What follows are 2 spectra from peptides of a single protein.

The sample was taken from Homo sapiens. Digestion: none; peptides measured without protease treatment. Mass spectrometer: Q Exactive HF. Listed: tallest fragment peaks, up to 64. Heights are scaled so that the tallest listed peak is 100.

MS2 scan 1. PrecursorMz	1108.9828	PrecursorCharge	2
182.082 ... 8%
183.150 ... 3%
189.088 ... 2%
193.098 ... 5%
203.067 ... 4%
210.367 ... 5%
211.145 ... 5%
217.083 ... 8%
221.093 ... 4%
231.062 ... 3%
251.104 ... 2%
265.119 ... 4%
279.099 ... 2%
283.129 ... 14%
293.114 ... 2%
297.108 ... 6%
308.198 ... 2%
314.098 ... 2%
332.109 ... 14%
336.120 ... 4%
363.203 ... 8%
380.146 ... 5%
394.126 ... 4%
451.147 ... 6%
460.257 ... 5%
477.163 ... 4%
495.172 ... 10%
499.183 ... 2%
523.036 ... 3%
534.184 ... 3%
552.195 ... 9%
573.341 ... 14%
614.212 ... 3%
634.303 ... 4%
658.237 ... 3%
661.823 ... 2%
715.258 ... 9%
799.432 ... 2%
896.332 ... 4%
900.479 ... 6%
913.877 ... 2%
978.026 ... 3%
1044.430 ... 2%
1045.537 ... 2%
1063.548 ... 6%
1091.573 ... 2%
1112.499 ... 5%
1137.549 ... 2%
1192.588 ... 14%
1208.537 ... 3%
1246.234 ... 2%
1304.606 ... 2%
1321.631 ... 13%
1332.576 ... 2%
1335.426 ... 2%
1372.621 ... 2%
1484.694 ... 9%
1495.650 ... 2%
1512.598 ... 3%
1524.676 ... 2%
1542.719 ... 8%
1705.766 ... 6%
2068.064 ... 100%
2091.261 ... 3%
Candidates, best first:
1. LPPPPAPETYEEYGYDDTY, probability 0.99
Labelled peaks: 182.08 -> y1 | 183.15 -> a2 | 211.15 -> b2 | 265.12 -> y2-H2O | 283.13 -> y2 | 308.20 -> b3 | 314.10 -> int(DDT-H2O) | 332.11 -> int(DDT) | 336.12 -> int(GYD) | 363.20 -> int(PPPA) | 380.15 -> y3-H2O | 394.13 -> int(YDD) | 451.15 -> int(GYDD) | 460.26 -> int(PPPPA) | 495.17 -> y4-H2O | 499.18 -> int(YGYD) | 573.34 -> b6 | 658.24 -> y5-H2O | 715.26 -> y6-H2O | 799.43 -> b8 | 896.33 -> y7 | 900.48 -> b9 | 1045.54 -> b10-H2O | 1063.55 -> b10 | 1192.59 -> b11 | 1321.63 -> b12 | 1484.69 -> b13

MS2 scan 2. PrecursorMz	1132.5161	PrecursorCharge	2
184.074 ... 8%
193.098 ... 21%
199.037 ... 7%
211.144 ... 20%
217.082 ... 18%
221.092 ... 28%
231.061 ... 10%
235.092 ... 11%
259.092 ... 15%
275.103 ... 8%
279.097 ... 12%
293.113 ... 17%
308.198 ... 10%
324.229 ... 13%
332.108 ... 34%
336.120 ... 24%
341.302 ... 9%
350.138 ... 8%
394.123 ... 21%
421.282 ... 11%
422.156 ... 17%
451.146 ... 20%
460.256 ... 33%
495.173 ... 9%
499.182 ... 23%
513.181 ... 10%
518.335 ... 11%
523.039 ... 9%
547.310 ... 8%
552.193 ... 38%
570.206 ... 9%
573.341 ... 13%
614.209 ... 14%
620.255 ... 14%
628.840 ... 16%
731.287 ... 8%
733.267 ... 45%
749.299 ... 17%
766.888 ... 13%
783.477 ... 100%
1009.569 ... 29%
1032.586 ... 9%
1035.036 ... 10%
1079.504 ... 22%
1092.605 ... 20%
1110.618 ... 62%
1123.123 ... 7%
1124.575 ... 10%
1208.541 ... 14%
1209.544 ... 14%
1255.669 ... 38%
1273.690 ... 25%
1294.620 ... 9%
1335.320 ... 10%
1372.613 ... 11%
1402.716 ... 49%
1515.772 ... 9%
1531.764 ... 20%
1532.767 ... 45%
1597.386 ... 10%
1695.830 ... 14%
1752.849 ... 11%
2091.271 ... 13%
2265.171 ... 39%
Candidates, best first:
1. IPLPPPPAPETYEEYGYDDT, probability 0.99
Labelled peaks: 193.10 -> int(YG-CO) | 211.14 -> b2 | 217.08 -> y2-H2O | 221.09 -> int(YG) | 231.06 -> int(DD) | 235.09 -> y2 | 259.09 -> int(EE) | 275.10 -> int(YE-H2O) | 279.10 -> int(YD) | 293.11 -> int(YE) | 308.20 -> int(PLP) | 324.23 -> b3 | 332.11 -> y3-H2O | 336.12 -> int(GYD) | 350.14 -> int(EYG) | 394.12 -> int(YDD) | 421.28 -> b4 | 422.16 -> int(YEE) | 451.15 -> int(GYDD) | 460.26 -> int(PPPPA) | 495.17 -> y4-H2O | 499.18 -> int(YGYD) | 513.18 -> y4 | 518.34 -> b5 | 552.19 -> y5-H2O | 570.21 -> y5 | 620.26 -> int(PETYE) | 733.27 -> y6 | 749.30 -> int(PETYEE) | 783.48 -> b8 | 1009.57 -> b10 | 1092.61 -> b11-H2O | 1110.62 -> b11 | 1255.67 -> b12-H2O | 1273.69 -> b12 | 1402.72 -> b13 | 1531.76 -> b14

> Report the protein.
KH domain-containing, RNA-binding, signal transduction-associated protein 1 (KHDRBS1, Q07666).

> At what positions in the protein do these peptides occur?
IPLPPPPAPETYEEYGYDDT (355-374), LPPPPAPETYEEYGYDDTY (357-375).

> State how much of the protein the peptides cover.
21 of 443 residues (5%).